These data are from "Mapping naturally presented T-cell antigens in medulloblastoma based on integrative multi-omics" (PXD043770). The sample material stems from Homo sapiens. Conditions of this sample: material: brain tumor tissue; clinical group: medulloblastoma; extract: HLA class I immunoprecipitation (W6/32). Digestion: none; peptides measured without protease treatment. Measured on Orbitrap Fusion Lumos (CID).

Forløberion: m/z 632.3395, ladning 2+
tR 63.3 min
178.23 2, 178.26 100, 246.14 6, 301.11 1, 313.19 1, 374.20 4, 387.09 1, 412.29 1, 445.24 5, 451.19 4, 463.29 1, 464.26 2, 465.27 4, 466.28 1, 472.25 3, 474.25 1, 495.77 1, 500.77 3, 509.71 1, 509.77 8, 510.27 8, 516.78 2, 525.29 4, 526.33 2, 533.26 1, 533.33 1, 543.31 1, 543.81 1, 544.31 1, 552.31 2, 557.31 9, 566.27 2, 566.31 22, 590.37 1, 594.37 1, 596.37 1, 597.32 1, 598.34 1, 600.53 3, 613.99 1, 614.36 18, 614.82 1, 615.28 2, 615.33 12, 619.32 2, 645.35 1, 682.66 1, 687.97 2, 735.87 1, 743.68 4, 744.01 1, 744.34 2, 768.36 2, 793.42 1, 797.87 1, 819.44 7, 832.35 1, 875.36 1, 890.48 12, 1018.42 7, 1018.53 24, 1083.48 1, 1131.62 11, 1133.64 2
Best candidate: TRVDFSLAGALN, probability 0.99
Calculated mass: 1262.6619 Da
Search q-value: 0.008
Order not fixed by the main ion series: T1-D4, S6-L7
Ions assigned: 246.14 is y2+; 374.20 is y4+; 445.24 is y5+; 645.35 is y7+; 472.25 is b4+; 619.32 is b5+; 819.44 is b7+; 890.48 is b8+; 474.25 is b9++; 1018.53 is b10+; 509.77 is b10++; 1131.62 is b11+; 566.31 is b11++; 500.77 is b10-H2O++; 557.31 is b11-H2O++; 313.19 is internal LAGA; 510.27 is b10++ isotope